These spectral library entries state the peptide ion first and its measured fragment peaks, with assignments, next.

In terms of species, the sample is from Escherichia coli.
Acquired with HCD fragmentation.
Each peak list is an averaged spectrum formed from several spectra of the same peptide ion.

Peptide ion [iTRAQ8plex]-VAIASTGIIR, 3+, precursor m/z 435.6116
101.072 120
102.056 383
103.055 66
110.073 256
127.088 74
136.077 113
139.088 196
141.094 116
141.104 124
143.102 262
143.120 44
145.101 269
145.111 148
147.109 271
149.118 144
153.109 909
155.083 62
157.099 97
157.135 235
158.083 219
159.105 170
160.090 109
161.112 119
162.096 124
163.100 337
163.112 211
165.119 180
166.103 798
169.135 198
175.120 664 y1
197.130 123
201.125 40
201.185 508
203.185 127
205.192 130
219.195 363
221.196 61
223.203 100
255.147 145
263.141 94
271.178 173 y2-NH3
288.204 72 y2
304.228 77
305.212 420 tag ion
323.222 133
376.286 67 a1
404.282 783 b1
440.283 249
451.321 503
452.281 300
458.315 316 y4
472.296 57
475.320 999 b2
559.362 115 y5
588.401 150 b3
610.369 77
646.396 320 y6
717.427 314 y7
Probability: 0.99

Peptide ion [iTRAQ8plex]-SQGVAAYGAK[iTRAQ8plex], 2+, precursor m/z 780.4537
136.076 191 immonium Y
139.087 190
141.093 161
141.103 167
143.100 293
143.110 75
145.101 214
145.110 241
147.109 283
149.117 216
157.098 114
159.105 100
161.111 130
163.111 133
165.118 72
175.119 213
188.110 112
201.183 999
203.184 357
205.191 403
219.194 670
221.194 214
223.201 259
233.133 86
305.210 217 tag ion
374.231 234
392.166 78
392.243 337 b1
451.316 428 y1
490.284 90
492.310 84
502.287 111 b2-H2O
520.301 213 b2
522.353 146 y2
577.323 327 b3
579.375 297 y3
648.397 212 a4
676.392 408 b4
742.438 257 y4
747.428 394 b5
763.417 133
771.451 106 parent-H2O²⁺
771.944 122 parent-NH3²⁺
813.478 161 y5
818.466 402 b6
884.513 192 y6
981.530 212 b7
1038.550 141 b8
1040.603 180 y8
1109.594 171 b9
1126.621 70
1127.611 112
1168.665 64 y9
1237.683 98
1238.682 110
1254.705 92
1255.699 768
1339.715 73
1341.718 134
1399.786 79
1411.788 64
1413.800 73
1415.803 109
1417.808 95
Probability: 0.99

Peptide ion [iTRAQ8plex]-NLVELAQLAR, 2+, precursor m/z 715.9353
101.072 277 immonium Q
102.056 229 immonium E
104.054 194
110.073 613
133.062 418
136.077 145
139.088 222
141.094 145
141.104 256
143.101 269
145.102 333
145.111 181
147.110 289
149.118 227
158.094 146 y1-NH3
159.093 189
159.106 127
161.112 142
163.113 190
165.119 140
166.103 210
175.121 867 y1
183.115 151
201.185 834
203.105 451
203.186 216
205.192 259
219.195 610
221.196 169
223.203 159
227.068 245
231.100 411
244.095 243
256.095 218
259.094 136
305.212 285 tag ion
323.223 240
418.299 168
419.256 738 b1
420.250 153
425.264 197
451.320 322
504.348 176 a2
532.343 265 b2
631.412 149 b3
671.428 225 y6
707.396 550
707.928 158
708.395 578
752.464 121
760.455 269 b4
800.470 263 y7
849.524 156
854.460 306
855.464 539
899.541 311 y8
967.552 142
968.549 313
1012.626 277 y9
1126.667 999
1212.693 146
1286.781 121
1288.781 203
1290.781 187
Probability: 0.99